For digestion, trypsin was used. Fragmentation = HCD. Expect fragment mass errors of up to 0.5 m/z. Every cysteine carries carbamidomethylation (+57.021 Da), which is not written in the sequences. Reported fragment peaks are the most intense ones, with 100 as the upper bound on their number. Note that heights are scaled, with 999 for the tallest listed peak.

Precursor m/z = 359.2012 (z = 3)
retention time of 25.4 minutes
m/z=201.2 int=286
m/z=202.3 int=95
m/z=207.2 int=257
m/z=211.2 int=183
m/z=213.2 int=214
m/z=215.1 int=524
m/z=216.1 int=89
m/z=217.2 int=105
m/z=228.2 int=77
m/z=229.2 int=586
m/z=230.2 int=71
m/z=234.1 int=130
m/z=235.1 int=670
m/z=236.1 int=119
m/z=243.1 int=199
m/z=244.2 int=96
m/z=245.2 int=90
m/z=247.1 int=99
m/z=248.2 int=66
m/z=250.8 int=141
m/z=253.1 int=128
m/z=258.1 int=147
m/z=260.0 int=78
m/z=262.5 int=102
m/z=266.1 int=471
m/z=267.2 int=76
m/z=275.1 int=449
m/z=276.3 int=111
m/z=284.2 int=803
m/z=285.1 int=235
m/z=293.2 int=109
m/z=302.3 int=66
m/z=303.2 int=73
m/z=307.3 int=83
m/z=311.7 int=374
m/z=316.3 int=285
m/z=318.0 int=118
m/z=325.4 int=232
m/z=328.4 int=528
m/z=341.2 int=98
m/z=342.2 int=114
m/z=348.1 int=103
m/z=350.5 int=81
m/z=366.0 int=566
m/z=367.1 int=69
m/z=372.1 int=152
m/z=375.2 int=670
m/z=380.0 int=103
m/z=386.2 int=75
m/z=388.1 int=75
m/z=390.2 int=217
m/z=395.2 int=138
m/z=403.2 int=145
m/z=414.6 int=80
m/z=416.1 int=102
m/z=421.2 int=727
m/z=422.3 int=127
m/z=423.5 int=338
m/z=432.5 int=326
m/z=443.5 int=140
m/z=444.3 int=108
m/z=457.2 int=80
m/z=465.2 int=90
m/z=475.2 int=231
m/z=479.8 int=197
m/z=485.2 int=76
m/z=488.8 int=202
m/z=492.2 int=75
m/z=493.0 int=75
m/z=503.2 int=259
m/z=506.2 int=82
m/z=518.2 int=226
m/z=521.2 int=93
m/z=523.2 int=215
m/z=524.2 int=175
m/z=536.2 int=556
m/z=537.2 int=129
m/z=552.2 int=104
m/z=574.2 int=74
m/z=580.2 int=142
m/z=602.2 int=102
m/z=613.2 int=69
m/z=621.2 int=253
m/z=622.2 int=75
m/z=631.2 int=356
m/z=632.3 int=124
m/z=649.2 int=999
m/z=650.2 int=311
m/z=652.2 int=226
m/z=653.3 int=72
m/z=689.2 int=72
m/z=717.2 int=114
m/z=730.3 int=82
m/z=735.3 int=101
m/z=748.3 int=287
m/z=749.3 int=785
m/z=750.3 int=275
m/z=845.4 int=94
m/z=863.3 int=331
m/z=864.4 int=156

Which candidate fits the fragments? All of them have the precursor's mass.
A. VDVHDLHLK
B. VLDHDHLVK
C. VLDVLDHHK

The peptide is VLDVLDHHK (C). b and y ions that find a matching peak: 4 for A, 11 for B and 13 for C.

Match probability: 99%
Assignments:
mz,ion
213.2,b2
266.1,y2-H2O
284.2,y2
325.4,y5 2+
328.4,b6 2+
421.2,y3
422.3,y3 M+1
432.5,y7 2+
465.2,b8 2+
488.8,y8 2+
536.2,y4
537.2,y4 M+1
649.2,y5
650.2,y5 M+1
748.3,y6
863.3,y7
864.4,y7 M+1